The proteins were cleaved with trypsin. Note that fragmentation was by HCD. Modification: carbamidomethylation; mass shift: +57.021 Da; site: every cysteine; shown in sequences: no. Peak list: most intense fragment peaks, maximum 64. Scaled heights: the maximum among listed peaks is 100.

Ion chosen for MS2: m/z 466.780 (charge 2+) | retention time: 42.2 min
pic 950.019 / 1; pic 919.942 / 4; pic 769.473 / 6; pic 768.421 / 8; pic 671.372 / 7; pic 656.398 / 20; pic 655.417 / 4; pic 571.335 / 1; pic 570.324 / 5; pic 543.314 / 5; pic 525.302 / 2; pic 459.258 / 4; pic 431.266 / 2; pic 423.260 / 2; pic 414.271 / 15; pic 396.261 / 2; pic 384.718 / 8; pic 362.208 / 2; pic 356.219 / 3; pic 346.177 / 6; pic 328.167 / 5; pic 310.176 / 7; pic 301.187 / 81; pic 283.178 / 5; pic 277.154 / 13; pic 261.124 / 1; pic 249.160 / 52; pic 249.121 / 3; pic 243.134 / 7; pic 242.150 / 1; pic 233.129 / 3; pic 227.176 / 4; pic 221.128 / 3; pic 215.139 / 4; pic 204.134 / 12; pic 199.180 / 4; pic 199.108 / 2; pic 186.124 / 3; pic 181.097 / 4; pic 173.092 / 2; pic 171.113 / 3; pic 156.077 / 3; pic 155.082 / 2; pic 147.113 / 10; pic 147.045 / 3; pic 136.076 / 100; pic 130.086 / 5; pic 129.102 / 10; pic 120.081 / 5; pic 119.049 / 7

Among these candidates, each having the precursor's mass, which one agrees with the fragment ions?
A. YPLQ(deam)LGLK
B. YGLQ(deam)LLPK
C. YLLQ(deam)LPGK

Best fit: C
Number of matched b and y ions: 3 for A, 2 for B and 7 for C.

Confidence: highly likely
Assigned peaks:
mz,ion
147.113,y1
204.134,y2
301.187,y3
414.271,y4
543.314,y5
656.398,y6
277.154,b2
129.102,y1-H2O
130.086,y1-NH3
186.124,y2-H2O
283.178,y3-H2O
396.261,y4-H2O
768.421,b7-H2O
249.160,a2
155.082,internal-PG
199.180,internal-LL-CO
215.139,internal-LQ(deam)-CO
227.176,internal-LL
243.134,internal-LQ(deam)
356.219,internal-LLQ(deam)
136.076,Y immonium